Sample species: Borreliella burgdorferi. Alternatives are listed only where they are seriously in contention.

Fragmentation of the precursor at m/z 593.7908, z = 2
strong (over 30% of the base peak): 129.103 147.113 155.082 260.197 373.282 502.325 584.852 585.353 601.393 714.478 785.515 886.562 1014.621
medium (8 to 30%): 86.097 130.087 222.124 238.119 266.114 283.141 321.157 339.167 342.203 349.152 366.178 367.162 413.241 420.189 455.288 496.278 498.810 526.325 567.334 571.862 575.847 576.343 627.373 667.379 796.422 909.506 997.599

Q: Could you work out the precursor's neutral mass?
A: From (m/z − 1.00728) × 2 we get 1185.567 Da.

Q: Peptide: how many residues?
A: 8 amino acid residues.

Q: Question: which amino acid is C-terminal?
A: Lysine, K.

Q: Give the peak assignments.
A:
- y1, 147.113
- y2, 260.197
- y3, 373.282
- y4, 502.325
- y1-H2O, 129.103
- y1-NH3, 130.087
- Imm-L/I, 86.097

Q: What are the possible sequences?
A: (ac)-Y(ph)DKREILK [0.99]

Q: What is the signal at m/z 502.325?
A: m/z 502.325 is assigned as y4, that is, the last 4 residues (EILK), charge 1+.

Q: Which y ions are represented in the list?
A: y1, y2, y3 and y4.

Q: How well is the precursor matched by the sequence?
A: m/z calculated: 593.7970. Resulting error: -10.5 ppm.